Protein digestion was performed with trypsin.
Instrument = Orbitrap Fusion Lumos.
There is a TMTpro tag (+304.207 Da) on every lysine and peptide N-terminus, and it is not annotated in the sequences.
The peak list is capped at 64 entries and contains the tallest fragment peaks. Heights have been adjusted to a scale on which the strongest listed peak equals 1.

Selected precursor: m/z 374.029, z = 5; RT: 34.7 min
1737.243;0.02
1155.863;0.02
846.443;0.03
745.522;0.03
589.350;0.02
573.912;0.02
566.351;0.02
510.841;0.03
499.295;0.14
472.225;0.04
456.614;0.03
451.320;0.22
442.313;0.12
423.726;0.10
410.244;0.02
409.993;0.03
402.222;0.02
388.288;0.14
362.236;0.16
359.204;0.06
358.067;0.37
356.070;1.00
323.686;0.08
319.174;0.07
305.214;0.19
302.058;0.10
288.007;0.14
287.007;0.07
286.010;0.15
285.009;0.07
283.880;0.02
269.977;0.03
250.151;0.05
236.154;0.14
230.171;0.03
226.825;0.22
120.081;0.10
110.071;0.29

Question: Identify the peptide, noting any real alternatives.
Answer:
* GHFAEHKK | 0.99

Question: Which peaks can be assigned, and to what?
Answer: y1 +K 451.320, y2 2+ +K 442.313, y3 2+ +H 510.841, y6 3+ +FAE 456.614, b1 +G 362.236, b2 +H 499.295, b2 2+ 250.151, b3 2+ +F 323.686, b4 2+ +A 359.204, b5 +E 846.443, b5 2+ 423.726, H immonium 110.071, F immonium 120.081, whole tag 305.214

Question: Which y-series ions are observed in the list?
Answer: y1, y2, y3 and y6.

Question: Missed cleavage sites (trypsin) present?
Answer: 1 found, after K7.